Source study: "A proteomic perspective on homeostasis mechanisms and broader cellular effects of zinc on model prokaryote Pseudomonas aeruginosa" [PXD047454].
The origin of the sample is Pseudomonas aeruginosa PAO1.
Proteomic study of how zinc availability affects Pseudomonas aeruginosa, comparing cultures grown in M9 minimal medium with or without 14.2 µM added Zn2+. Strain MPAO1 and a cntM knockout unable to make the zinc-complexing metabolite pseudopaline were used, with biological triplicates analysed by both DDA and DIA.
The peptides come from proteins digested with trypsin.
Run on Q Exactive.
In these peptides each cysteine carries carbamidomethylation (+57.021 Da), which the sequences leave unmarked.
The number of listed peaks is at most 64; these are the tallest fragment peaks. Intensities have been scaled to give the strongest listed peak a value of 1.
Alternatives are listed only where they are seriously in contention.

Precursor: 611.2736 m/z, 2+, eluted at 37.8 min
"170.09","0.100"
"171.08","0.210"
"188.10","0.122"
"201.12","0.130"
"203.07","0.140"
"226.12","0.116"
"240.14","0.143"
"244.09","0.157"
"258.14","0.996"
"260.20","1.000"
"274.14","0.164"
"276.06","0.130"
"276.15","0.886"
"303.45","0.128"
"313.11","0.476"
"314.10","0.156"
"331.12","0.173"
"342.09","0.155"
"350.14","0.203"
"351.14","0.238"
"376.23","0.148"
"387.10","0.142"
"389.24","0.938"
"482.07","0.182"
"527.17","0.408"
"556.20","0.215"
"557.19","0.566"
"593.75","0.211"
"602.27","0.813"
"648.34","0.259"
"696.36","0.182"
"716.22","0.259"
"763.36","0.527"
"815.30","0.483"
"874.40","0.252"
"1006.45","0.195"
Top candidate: QSDQDCVLEK 99%
Chemical formula: C48H80N14O21S; Calculated monoisotopic mass: 1220.5343 Da; Share of listed intensity explained: 56%; Backbone bonds with an ion: 6 of 9; Order not shown by the fragments: Q1-S2, C6-V7, E9-K10
Explained peaks:
a2	188.10
internal SD	203.07
internal DQ	244.09
y2-H2O	258.14
internal DC	276.06
y2	276.15
b3-H2O	313.11
b3-NH3	314.10
b3	331.12
y3	389.24
precursor-H2O^2	602.27
y5	648.34
b6-H2O	716.22
y6	763.36
y7-NH3	874.40
y8	1006.45